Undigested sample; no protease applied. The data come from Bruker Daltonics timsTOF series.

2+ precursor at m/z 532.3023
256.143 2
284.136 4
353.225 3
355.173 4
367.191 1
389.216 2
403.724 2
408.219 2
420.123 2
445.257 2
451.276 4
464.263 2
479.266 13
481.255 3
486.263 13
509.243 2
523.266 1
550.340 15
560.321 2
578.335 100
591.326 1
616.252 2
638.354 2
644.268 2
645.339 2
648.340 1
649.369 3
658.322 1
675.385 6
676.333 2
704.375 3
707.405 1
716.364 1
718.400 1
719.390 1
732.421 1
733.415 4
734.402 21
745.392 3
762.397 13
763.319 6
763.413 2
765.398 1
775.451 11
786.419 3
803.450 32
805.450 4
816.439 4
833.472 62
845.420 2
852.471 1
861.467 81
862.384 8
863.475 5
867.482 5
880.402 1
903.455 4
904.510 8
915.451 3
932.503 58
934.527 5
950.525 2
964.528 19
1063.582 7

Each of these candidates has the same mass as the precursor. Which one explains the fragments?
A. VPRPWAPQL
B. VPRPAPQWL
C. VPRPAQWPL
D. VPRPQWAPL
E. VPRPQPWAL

E
For the b and y ions, the match counts are 5 for A, 4 for B, 5 for C, 6 for D and 9 for E.

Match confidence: 99%
Fragment matches: internal-PW-CO 256.14, internal-PW 284.14, b3 353.23, internal-PWA 355.17, y3 389.22, internal-PRPQ 479.27, y4 486.26, internal-PQPW 509.24, a5 550.34, b5-H2O 560.32, b5 578.34, b6 675.39, internal-PRPQPW 762.40, internal-PRPQPW isotope 763.41, a7 833.47, b7 861.47, y7 867.48, a8 904.51, b8 932.50, y8 964.53, precursor 1063.58